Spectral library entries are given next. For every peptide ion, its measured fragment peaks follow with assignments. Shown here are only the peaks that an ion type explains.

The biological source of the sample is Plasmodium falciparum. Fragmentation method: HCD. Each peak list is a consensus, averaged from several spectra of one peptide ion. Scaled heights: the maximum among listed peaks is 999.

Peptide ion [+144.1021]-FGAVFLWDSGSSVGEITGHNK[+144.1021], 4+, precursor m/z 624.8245
[110.071, 626] immonium H
[145.108, 209] whole tag
[159.092, 999] immonium W
[187.108, 68] int. SV
[215.139, 148] int. IT
[228.135, 76] int. GAV
[286.140, 76] int. VGE
[291.216, 725] y1
[300.173, 69] y4²⁺
[302.115, 122] int. WD
[392.243, 95] a3
[405.259, 232] y2
[420.237, 372] b3
[491.311, 127] a4
[500.272, 252] y8²⁺
[519.306, 793] b4
[542.318, 113] y3
[593.322, 95] y10²⁺
[599.340, 247] y4
[636.840, 73] y11²⁺
[638.381, 152] a5
[665.353, 90] y12²⁺
[666.375, 841] b5
[700.389, 348] y5
[708.866, 155] y13²⁺
[751.461, 155] a6
[766.379, 72] y14²⁺
[779.460, 419] b6
[813.474, 157] y6
[942.513, 88] y7
[999.536, 317] y8
ID confidence: confident, 99%

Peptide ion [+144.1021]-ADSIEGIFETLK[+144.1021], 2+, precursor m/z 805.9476
[145.108, 252] whole tag
[173.129, 37] int. SI-CO
[183.113, 32] int. SI-H2O
[188.151, 110] a1
[197.129, 35] int. TL-H2O
[201.124, 57] int. SI
[215.139, 42] int. TL
[216.146, 117] b1
[277.119, 75] int. FE
[291.215, 999] y1
[300.156, 45] int. IEG
[331.174, 490] b2
[390.211, 108] a3
[400.196, 345] b3-H2O
[404.300, 413] y2
[418.206, 489] b3
[503.296, 210] a4
[505.348, 431] y3
[513.280, 363] b4-H2O
[531.291, 179] b4
[616.382, 73] y4-H2O
[632.339, 43] a5
[634.391, 200] y4
[660.334, 368] b5
[699.345, 36] b6-H2O
[717.355, 474] b6
[763.451, 33] y5-H2O
[781.460, 376] y5
[796.945, 72] p-H2O²⁺
[802.445, 90] a7
[830.440, 216] b7
[894.544, 70] y6
[951.566, 268] y7
[977.509, 49] b8
[1062.598, 57] y8-H2O
[1080.609, 180] y8
[1106.552, 40] b9
[1193.695, 41] y9
[1280.725, 54] y10
[1395.755, 42] y11
ID confidence: confident, 99%